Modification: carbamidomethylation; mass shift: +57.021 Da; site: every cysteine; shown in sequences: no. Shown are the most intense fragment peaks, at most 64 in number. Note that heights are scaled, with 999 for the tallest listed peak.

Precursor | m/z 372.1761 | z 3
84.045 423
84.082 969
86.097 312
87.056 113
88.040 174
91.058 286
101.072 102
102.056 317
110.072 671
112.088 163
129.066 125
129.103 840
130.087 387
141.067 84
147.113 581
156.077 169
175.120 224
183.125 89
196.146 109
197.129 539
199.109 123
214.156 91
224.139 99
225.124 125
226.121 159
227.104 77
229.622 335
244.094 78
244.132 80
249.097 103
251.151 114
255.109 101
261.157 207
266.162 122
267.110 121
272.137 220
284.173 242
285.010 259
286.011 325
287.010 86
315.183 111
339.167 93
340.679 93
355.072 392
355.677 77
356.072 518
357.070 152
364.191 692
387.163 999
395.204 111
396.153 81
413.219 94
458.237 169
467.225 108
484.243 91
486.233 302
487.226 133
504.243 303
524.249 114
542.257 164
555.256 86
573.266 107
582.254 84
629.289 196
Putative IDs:
1. DRDVSEEHK, 0.99
Molecular formula: C44H71N15O19
Mass error: +1.3 ppm
Matched intensity: 51%
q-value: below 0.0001
Source protein: N-alpha-acetyltransferase 25, NatB auxiliary subunit (NAA25, Q14CX7)
Organism: Homo sapiens
Residues whose order the peaks leave open: D1-R2
What each peak is: 84.05 = immonium E-H2O, 84.08 = immonium K-NH3, 88.04 = a1, 102.06 = immonium E, 110.07 = immonium H, 112.09 = immonium R-NH3, 129.10 = y1-H2O, 130.09 = y1-NH3, 147.11 = y1, 255.11 = b2-NH3, 266.16 = y2-H2O, 272.14 = b2, 284.17 = y2, 355.68 = y6-H2O^2, 387.16 = b3, 395.20 = y3-H2O, 396.15 = internal EEH, 413.22 = y3, 458.24 = a4, 486.23 = b4, 524.25 = y4-H2O, 542.26 = y4, 555.26 = b5-H2O, 573.27 = b5, 629.29 = y5

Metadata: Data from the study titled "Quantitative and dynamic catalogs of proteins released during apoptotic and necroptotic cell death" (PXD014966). Origin (species): Homo sapiens. Recorded for this sample: time: 1 h; method: label-free. Peptides were generated by digestion with trypsin. Fragmentation method: HCD.